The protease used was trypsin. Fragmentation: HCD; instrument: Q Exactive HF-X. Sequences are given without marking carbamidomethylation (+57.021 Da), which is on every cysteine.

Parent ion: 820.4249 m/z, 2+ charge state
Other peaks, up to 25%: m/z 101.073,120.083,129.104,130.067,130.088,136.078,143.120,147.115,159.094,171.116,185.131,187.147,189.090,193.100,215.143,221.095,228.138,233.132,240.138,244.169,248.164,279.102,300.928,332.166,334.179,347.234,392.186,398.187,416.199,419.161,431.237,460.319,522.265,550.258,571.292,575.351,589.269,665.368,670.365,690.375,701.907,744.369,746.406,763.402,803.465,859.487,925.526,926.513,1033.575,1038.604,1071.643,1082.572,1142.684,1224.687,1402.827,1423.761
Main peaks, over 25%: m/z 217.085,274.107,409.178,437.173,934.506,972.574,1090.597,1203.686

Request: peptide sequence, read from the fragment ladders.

Precursor at m/z 820.4249 and 2+, hence neutral mass 1638.835 Da.

y fragments, read from the C-terminus, starting with one water and one proton (19.018):
y1 147.115: +128.097 = K
y2 248.164: +101.049 = T
y3 347.234: +99.070 = V
y4 460.319: +113.085 = L/I
y5 575.351: +115.032 = D
y6 690.375: +115.024 = D
y7 803.465: +113.090 = L/I
y8 934.506: +131.041 = M
y9 1033.575: +99.069 = V
y10 1090.597: +57.022 = G
y11 1203.686: +113.089 = L/I
y13 1423.761: +220.075 = tentatively G + Y, order unknown
The whole peptide (MH+) lies 216.08 above the last y ion, matching tentatively D + T, or E + S, order unknown

In the b series, reading runs from the N-terminus and begins at a proton (1.007):
b2 217.085: +216.078 = tentatively D + T, or E + S, order unknown
b3 274.107: +57.022 = G
b4 437.173: +163.066 = Y
b5 550.258: +113.085 = L/I

Reading, N- to C-terminus: <gap 216.078>GYLGVMLDDLVTK (unresolved stretches are given as masses). L is written for L/I.

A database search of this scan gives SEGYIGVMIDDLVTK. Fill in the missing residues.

Gap 216.078 -> SE (216.075)
Its calculated mass is 1638.817 Da, and the precursor gives 1638.835.

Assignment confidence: strong, 90%
Fragment annotation:
129.104  y1-H2O
130.088  y1-NH3
136.078  Y immonium
143.120  internal-IG-CO
147.115  y1
171.116  internal-IG
189.090  a2
193.100  internal-GY-CO
217.085  b2
221.095  internal-GY
248.164  y2
274.107  b3
334.179  internal-GYI
347.234  y3
409.178  a4
419.161  b4-H2O
437.173  b4
460.319  y4
522.265  a5
550.258  b5
575.351  y5
589.269  b6-H2O
690.375  y6
803.465  y7
934.506  y8
1033.575  y9
1090.597  y10
1203.686  y11
1423.761  y13